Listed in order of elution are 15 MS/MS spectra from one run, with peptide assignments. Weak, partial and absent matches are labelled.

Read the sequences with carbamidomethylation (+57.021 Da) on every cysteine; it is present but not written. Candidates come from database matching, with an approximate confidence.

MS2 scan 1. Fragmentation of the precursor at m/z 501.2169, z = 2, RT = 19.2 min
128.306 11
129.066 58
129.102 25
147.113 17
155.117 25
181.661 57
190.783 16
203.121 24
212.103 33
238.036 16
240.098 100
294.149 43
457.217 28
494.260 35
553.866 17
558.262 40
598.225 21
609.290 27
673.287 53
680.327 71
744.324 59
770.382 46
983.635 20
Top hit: EQADTYM[Oxidation]K
Match confidence: 99%
Not ruled out: none in contention
Monoisotopic mass: 1000.4172 Da
Bond coverage: 6 of 7
Taxon: Mycobacterium tuberculosis
Interpreted peaks: 147.113: y1 | 294.149: y2 | 457.217: y3 | 558.262: y4 | 673.287: y5 | 744.324: y6 | 129.102: y1-18 | 494.260: y4-64 | 609.290: y5-64 | 680.327: y6-64 | 240.098: b2-18

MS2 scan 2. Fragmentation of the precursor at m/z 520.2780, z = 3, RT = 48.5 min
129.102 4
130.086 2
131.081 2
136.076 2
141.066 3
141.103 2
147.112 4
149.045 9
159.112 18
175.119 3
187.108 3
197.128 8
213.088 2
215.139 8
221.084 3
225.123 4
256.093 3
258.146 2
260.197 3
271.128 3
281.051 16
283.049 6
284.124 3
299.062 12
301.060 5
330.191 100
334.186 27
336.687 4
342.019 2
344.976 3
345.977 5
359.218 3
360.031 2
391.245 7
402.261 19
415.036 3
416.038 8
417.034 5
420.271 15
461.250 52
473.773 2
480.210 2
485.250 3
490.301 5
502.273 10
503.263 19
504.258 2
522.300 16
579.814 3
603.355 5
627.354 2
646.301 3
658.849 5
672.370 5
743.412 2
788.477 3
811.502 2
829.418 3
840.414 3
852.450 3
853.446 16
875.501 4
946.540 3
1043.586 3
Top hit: ELGTDPASGKPM[Oxidation]VIK
Match confidence: 90%
Not ruled out: none in contention
Monoisotopic mass: 1557.8072 Da
Bond coverage: 9 of 14
Taxon: Mycobacterium tuberculosis
Interpreted peaks: 147.112: y1 | 260.197: y2 | 603.355: y5 | 788.477: y7 | 875.501: y8 | 946.540: y9 | 473.773: y9(2+) | 1043.586: y10 | 522.300: y10(2+) | 579.814: y11(2+) | 658.849: y13(2+) | 129.102: y1-18 | 130.086: y1-17 | 811.502: y8-64 | 490.301: y10-64(2+) | 225.123: b2-18 | 215.139: a2

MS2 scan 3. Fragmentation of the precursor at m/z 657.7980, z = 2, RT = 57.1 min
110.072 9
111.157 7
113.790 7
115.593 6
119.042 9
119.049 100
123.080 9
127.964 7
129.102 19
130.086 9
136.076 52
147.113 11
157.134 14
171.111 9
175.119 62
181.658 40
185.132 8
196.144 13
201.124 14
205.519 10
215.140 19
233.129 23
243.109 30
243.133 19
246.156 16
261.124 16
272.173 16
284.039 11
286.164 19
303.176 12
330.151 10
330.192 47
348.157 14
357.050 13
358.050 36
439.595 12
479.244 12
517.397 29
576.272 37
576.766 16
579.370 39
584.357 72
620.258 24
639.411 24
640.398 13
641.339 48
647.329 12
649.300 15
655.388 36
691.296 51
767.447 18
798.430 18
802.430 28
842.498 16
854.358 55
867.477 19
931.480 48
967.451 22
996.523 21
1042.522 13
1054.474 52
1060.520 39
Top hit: YPSLYAGDEDGK
Match confidence: 99%
Not ruled out: none in contention
Monoisotopic mass: 1313.5776 Da
Bond coverage: 7 of 11
Taxon: Mycobacterium tuberculosis
Interpreted peaks: 147.113: y1 | 620.258: y6 | 691.296: y7 | 854.358: y8 | 967.451: y9 | 1054.474: y10 | 576.272: y11(2+) | 261.124: b2 | 348.157: b3 | 129.102: y1-18 | 130.086: y1-17 | 243.109: b2-18 | 330.151: b3-18 | 233.129: a2 | 136.076: Imm-Y

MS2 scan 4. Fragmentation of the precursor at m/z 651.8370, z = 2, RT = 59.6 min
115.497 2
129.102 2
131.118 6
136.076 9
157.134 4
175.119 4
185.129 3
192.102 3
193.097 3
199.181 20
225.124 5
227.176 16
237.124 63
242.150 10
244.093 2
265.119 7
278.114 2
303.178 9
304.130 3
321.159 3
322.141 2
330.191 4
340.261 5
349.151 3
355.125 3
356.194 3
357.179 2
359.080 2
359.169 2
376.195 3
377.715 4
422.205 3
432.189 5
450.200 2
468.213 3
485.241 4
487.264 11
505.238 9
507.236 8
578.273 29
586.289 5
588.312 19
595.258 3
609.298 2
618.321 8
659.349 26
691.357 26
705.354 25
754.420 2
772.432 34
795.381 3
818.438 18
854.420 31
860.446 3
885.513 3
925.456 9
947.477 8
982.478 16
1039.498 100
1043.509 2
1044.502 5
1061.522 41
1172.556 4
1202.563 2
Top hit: IQNELSLSDAGR
Match confidence: 99%
Not ruled out: none in contention
Monoisotopic mass: 1301.6575 Da
Bond coverage: 8 of 11
Taxon: Mycobacterium tuberculosis
Interpreted peaks: 175.119: y1 | 303.178: y3 | 505.238: y5 | 618.321: y6 | 705.354: y7 | 818.438: y8 | 947.477: y9 | 1061.522: y10 | 242.150: b2 | 356.194: b3 | 485.241: b4 | 1043.509: y10-18 | 1044.502: y10-17 | 1172.556: y11-17 | 586.289: y11-18(2+) | 225.124: b2-17 | 468.213: b4-17 | 982.478: b9-18 | 244.093: int DAG | 357.179: int NEL
Likely also present: TYGGAYIAMNSR/2 at m/z 652.31, with 265.119: b2 | 322.141: b3 | 376.195: y3 | 450.200: b5 | 507.236: y4 | 578.273: y5 | 691.357: y6 | 854.420: y7 | 925.456: y8 | 1039.498: y10 | 1202.563: y11

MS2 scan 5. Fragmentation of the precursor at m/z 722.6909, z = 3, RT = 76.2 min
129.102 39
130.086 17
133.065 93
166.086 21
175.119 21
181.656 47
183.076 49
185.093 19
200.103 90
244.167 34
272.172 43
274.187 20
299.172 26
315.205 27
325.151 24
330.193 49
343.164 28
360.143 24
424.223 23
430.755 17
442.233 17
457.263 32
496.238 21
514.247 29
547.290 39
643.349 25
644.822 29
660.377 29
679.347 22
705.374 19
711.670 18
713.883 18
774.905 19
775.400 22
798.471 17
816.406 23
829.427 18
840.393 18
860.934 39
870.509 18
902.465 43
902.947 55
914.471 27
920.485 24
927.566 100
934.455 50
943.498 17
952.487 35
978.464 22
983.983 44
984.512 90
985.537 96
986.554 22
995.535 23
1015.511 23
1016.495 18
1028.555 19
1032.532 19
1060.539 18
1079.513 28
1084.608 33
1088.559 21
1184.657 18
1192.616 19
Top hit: AQVM[Oxidation]GDLDKLTGNM[Oxidation]ISNQAK
Match confidence: 90%
Not ruled out: none in contention
Monoisotopic mass: 2165.0457 Da
Bond coverage: 9 of 19
Taxon: Mycobacterium tuberculosis
Interpreted peaks: 547.290: y5 | 660.377: y6 | 978.464: y9 | 1079.513: y10 | 1192.616: y11 | 774.905: y14(2+) | 860.934: y16(2+) | 934.455: y17(2+) | 983.983: y18(2+) | 200.103: b2 | 299.172: b3 | 129.102: y1-18 | 130.086: y1-17 | 643.349: y6-17 | 914.471: y9-64 | 183.076: b2-17 | 775.400: y14(2+) isotope

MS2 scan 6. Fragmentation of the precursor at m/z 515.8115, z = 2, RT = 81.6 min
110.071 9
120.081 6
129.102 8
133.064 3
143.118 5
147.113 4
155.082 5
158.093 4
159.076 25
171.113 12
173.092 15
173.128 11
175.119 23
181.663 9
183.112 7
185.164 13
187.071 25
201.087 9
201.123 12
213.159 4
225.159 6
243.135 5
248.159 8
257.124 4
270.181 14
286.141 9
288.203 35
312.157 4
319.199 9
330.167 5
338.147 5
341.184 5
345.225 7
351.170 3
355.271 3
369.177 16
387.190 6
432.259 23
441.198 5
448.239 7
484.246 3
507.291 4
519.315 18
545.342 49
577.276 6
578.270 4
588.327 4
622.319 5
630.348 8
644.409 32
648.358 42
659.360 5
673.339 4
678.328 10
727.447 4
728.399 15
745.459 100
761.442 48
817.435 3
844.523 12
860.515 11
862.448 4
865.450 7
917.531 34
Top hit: LGVIESLATK
Match confidence: 99%
Not ruled out: none in contention
Monoisotopic mass: 1029.6070 Da
Bond coverage: 8 of 9
Taxon: Mycobacterium tuberculosis
Interpreted peaks: 147.113: y1 | 248.159: y2 | 319.199: y3 | 519.315: y5 | 648.358: y6 | 761.442: y7 | 860.515: y8 | 917.531: y9 | 171.113: b2 | 270.181: b3 | 129.102: y1-18 | 630.348: y6-18 | 143.118: a2 | 312.157: int IES-18 | 330.167: int IES
Likely also present: DAVTVLSGIR/2 at m/z 515.80, with 175.119: y1 | 187.071: b2 | 286.141: b3 | 288.203: y2 | 345.225: y3 | 387.190: b4 | 432.259: y4 | 545.342: y5 | 644.409: y6 | 745.459: y7 | 844.523: y8

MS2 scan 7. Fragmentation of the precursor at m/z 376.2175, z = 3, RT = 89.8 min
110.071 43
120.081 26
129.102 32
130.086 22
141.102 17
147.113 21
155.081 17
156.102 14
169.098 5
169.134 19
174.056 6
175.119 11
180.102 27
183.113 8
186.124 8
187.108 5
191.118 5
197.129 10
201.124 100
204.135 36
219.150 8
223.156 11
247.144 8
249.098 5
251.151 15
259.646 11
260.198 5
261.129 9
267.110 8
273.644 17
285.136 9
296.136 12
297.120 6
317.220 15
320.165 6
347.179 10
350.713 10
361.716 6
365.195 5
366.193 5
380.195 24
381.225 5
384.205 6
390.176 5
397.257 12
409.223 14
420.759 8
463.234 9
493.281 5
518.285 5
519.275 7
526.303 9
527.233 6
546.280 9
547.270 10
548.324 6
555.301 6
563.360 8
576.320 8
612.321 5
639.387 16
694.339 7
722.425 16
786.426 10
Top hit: QANLHFVIGK
Match confidence: 99%
Not ruled out: none in contention
Monoisotopic mass: 1125.6295 Da
Bond coverage: 5 of 9
Taxon: Mycobacterium tuberculosis
Interpreted peaks: 147.113: y1 | 204.135: y2 | 317.220: y3 | 563.360: y5 | 350.713: y6(2+) | 129.102: y1-18 | 130.086: y1-17 | 186.124: y2-18 | 187.108: y2-17 | 296.136: b3-18 | 297.120: b3-17 | 409.223: b4-18 | 546.280: b5-18 | 547.270: b5-17 | 273.644: b5-18(2+) | 694.339: b6-17 | 347.179: b6-18(2+) | 365.195: int NLH | 384.205: int HFV | 110.071: Imm-H | 120.081: Imm-F
Likely also present: DIIM[Oxidation]LEHIK/3 at m/z 376.54, with 260.198: y2 | 397.257: y3 | 526.303: y4 | 639.387: y5 | 786.426: y6

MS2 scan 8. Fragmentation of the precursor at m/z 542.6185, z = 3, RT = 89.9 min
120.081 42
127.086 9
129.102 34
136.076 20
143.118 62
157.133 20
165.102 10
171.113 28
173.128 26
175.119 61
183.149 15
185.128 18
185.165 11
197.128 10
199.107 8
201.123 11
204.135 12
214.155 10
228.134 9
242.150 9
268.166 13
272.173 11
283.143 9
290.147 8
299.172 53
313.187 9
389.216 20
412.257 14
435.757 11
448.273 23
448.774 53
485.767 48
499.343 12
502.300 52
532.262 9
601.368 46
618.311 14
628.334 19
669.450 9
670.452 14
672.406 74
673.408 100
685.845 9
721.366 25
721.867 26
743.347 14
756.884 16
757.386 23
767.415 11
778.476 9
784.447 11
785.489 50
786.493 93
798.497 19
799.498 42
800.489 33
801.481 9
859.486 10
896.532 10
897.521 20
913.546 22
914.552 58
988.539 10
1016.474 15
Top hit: IAADGIDWPTTGRPR
Match confidence: 99%
Not ruled out: none in contention
Monoisotopic mass: 1624.8322 Da
Bond coverage: 8 of 14
Taxon: Mycobacterium tuberculosis
Interpreted peaks: 175.119: y1 | 272.173: y2 | 784.447: y7 | 485.767: y8(2+) | 628.334: y11(2+) | 685.845: y12(2+) | 721.366: y13(2+) | 756.884: y14(2+) | 185.128: b2 | 767.415: y7-17 | 157.133: a2 | 721.867: y13(2+) isotope | 757.386: y14(2+) isotope
Likely also present: AVQLAVLVDR/2 at m/z 542.33, with 171.113: b2 | 290.147: y2 | 299.172: b3 | 389.216: y3 | 412.257: b4 | 502.300: y4 | 601.368: y5 | 672.406: y6 | 785.489: y7 | 913.546: y8

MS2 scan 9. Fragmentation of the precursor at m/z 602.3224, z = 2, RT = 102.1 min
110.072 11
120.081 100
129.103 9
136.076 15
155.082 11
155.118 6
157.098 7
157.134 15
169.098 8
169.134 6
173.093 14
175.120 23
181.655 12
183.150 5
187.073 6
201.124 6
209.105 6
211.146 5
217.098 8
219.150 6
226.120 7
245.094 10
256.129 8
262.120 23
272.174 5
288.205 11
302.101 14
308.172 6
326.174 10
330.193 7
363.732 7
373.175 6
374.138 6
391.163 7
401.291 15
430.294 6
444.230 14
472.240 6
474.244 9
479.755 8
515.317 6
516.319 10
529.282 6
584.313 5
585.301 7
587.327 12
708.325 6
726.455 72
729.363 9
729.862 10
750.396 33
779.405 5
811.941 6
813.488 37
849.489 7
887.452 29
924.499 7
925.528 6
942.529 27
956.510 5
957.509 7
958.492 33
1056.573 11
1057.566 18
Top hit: FNESPLDLLR
Match confidence: 99%
Not ruled out: none in contention
Monoisotopic mass: 1202.6295 Da
Bond coverage: 8 of 9
Taxon: Mycobacterium tuberculosis
Interpreted peaks: 175.120: y1 | 288.205: y2 | 401.291: y3 | 516.319: y4 | 726.455: y6 | 363.732: y6(2+) | 813.488: y7 | 942.529: y8 | 1056.573: y9 | 262.120: b2 | 391.163: b3 | 245.094: b2-17 | 374.138: b3-17 | 183.150: int PL-28 | 211.146: int PL | 326.174: int PLD | 120.081: Imm-F
Likely also present: EAFGEDVVAHYLNNAR/3 at m/z 602.29, with 474.244: y4 | 587.327: y5 | 750.396: y6 | 887.452: y7 | 958.492: y8 | 1057.566: y9

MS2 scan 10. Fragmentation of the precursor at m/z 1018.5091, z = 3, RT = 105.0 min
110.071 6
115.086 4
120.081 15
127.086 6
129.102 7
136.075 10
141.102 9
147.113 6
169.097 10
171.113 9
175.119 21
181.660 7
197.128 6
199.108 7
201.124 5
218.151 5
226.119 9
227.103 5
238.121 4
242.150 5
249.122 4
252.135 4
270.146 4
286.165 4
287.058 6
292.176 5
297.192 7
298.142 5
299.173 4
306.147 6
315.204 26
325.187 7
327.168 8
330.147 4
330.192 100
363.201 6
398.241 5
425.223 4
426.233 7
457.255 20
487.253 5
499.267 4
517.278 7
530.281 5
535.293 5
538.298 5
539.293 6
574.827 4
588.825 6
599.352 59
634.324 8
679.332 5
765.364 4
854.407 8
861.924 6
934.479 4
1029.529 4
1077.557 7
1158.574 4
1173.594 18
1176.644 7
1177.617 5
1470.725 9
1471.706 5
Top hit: TPAGVIVSHTNVIANVTQSM[Oxidation]YGYFGDPAK
Match confidence: 90%
Not ruled out: none in contention
Monoisotopic mass: 3052.4964 Da
Bond coverage: 12 of 28
Taxon: Mycobacterium tuberculosis
Interpreted peaks: 147.113: y1 | 218.151: y2 | 315.204: y3 | 487.253: y5 | 634.324: y6 | 854.407: y8 | 199.108: b2 | 270.146: b3 | 327.168: b4 | 426.233: b5 | 539.293: b11(2+) | 1176.644: b12 | 588.825: b12(2+) | 129.102: y1-18 | 201.124: y2-17 | 297.192: y3-18 | 252.135: b3-18 | 530.281: b11-18(2+) | 171.113: a2 | 242.150: a3 | 299.173: a4 | 398.241: a5 | 226.119: int PAG | 325.187: int PAGV | 110.071: Imm-H | 120.081: Imm-F | 136.075: Imm-Y

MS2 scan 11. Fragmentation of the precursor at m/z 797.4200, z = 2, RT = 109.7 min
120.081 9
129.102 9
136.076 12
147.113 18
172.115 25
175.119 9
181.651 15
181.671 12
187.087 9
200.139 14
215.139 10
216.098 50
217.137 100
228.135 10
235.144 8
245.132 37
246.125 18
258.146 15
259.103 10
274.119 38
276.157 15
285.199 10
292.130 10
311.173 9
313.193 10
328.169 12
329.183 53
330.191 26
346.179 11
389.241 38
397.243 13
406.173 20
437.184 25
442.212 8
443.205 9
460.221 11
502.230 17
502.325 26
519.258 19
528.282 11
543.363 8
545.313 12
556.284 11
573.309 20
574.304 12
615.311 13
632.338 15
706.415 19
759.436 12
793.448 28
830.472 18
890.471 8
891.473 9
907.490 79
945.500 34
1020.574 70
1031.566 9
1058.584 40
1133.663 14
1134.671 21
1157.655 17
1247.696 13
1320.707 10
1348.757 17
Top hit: SWYVIDATDVVLGR
Match confidence: 99%
Not ruled out: none in contention
Monoisotopic mass: 1592.8199 Da
Bond coverage: 8 of 13
Taxon: Mycobacterium tuberculosis
Interpreted peaks: 175.119: y1 | 543.363: y5 | 759.436: y7 | 830.472: y8 | 945.500: y9 | 1058.584: y10 | 1157.655: y11 | 1320.707: y12 | 274.119: b2 | 437.184: b3 | 246.125: a2 | 136.076: Imm-Y
Likely also present: MLTNLINSGFILEK/2 at m/z 796.94, with 147.113: y1 | 245.132: b2 | 276.157: y2 | 346.179: b3 | 389.241: y3 | 460.221: b4 | 502.325: y4 | 573.309: b5 | 706.415: y6 | 793.448: y7 | 907.490: y8 | 1020.574: y9 | 1133.663: y10 | 1247.696: y11

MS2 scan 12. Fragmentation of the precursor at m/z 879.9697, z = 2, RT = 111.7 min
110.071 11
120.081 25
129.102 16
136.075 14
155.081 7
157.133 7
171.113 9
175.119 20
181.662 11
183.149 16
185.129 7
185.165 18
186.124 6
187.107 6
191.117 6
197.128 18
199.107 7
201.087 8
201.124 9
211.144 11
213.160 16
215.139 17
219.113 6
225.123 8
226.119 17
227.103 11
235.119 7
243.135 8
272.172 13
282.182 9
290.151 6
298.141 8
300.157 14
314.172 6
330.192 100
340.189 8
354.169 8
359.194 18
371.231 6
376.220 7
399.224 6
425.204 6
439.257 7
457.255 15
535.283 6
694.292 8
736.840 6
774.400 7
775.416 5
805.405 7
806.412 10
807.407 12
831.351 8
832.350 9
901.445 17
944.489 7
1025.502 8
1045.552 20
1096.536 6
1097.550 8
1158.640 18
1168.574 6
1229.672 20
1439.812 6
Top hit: MSTPLALTEEELVGLR
Match confidence: 90%
Not ruled out: none in contention
Monoisotopic mass: 1757.9233 Da
Bond coverage: 5 of 15
Taxon: Mycobacterium tuberculosis
Interpreted peaks: 175.119: y1 | 1045.552: y9 | 1158.640: y10 | 1229.672: y11 | 1439.812: y13

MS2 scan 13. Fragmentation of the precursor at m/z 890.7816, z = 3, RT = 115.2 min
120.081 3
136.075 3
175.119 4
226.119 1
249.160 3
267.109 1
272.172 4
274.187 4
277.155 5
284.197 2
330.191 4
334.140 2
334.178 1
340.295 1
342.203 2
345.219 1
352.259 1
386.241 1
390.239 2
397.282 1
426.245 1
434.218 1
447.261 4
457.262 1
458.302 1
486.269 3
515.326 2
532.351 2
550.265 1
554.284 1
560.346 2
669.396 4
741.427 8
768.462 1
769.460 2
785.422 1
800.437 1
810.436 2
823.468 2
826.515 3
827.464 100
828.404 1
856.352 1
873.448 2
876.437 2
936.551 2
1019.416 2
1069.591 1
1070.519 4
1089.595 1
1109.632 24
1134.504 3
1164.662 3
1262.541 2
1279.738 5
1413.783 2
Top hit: HEPEFSEYLELNLSDVVPSIAGPK
Match confidence: 90%
Not ruled out: none in contention
Monoisotopic mass: 2669.3225 Da
Bond coverage: 6 of 23
Taxon: Mycobacterium tuberculosis
Interpreted peaks: 669.396: y7 | 768.462: y8 | 1069.591: y11 | 267.109: b2 | 856.352: b7 | 1019.416: b8 | 1164.662: y12-18 | 120.081: Imm-F | 136.075: Imm-Y
Likely also present: LYLIGIPGEPTIVAGLR/2 at m/z 891.53, with 175.119: y1 | 277.155: b2 | 390.239: b3 | 560.346: b5 | 826.515: y8 | 1109.632: y11 | 1279.738: y13

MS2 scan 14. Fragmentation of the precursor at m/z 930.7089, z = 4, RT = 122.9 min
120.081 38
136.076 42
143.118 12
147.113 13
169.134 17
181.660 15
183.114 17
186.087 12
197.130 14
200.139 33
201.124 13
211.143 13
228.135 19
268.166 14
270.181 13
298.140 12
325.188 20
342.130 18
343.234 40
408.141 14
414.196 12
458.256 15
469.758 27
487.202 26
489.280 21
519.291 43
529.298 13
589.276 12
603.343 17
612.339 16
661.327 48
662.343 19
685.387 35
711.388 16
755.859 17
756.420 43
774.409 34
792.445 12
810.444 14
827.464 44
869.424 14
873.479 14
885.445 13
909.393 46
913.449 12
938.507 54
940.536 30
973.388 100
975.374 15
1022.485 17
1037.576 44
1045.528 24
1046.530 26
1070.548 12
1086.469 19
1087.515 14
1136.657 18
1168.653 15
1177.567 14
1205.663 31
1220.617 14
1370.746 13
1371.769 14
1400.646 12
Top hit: RVGTPAEVAGVVSFLASEDASYISGAVIPVDGGMGM[Oxidation]GH
Match confidence: 55%
Not ruled out: RVGTPAEVAGVVSFLASEDASYISGAVIPVDGGM[Oxidation]GMGH, probability 35%
Taxon: Mycobacterium tuberculosis
Interpreted peaks (first sequence): 973.388: y10 | 487.202: y10(2+) | 1086.469: y11 | 1400.646: y15 | 711.388: b7 | 810.444: b8 | 938.507: b10 | 469.758: b10(2+) | 1037.576: b11 | 519.291: b11(2+) | 1136.657: b12 | 612.339: b13(2+) | 1370.746: b14 | 909.393: y10-64 | 120.081: b2-17(2+) | 792.445: b8-18 | 1205.663: b13-18 | 603.343: b13-18(2+) | 228.135: int VAG | 298.140: int PAE | 136.076: Imm-Y
Likely also present: AAALAQPVILEPIM[Oxidation]AVEVTTPEDYMGDVIGDLNSR/4 at m/z 929.47, with 489.280: y4 | 661.327: y6 | 774.409: y7 | 873.479: y8 | 1045.528: y10

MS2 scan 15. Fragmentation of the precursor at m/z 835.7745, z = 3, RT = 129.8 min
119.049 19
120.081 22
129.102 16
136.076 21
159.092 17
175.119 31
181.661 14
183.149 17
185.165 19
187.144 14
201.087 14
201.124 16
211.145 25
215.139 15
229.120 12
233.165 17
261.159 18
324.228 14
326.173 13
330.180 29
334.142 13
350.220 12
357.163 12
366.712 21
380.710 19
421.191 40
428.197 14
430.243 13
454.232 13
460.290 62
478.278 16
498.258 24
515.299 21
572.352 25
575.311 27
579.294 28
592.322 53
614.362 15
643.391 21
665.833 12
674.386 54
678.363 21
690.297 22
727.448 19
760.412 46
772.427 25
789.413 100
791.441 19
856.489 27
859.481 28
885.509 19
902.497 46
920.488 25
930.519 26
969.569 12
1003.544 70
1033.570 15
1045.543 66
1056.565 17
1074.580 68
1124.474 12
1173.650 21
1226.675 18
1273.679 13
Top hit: LFCIPATIDLAGAEIELVSM[Oxidation]VAR
Match confidence: 90%
Not ruled out: none in contention
Monoisotopic mass: 2504.3019 Da
Bond coverage: 8 of 22
Taxon: Mycobacterium tuberculosis
Interpreted peaks: 175.119: y1 | 579.294: y5 | 678.363: y6 | 791.441: y7 | 920.488: y8 | 1033.570: y9 | 261.159: b2 | 421.191: b3 | 614.362: y6-64 | 727.448: y7-64 | 856.489: y8-64 | 969.569: y9-64 | 1226.675: y12-64 | 233.165: a2 | 120.081: Imm-F

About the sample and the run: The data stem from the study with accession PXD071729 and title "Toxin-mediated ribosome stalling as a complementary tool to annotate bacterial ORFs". organism=Mycobacterium tuberculosis H37Rv. The study uses induction of the ribosome-stalling toxin VapC4 in Mycobacterium tuberculosis to find newly synthesized proteins and help annotate open reading frames. A vapC4 expression plasmid was induced (or not) with anhydrotetracycline in a parental strain and a vapBC4 deletion strain, and nascent proteins were labelled and enriched. Digestion was done with trypsin. Instrument = Orbitrap Eclipse.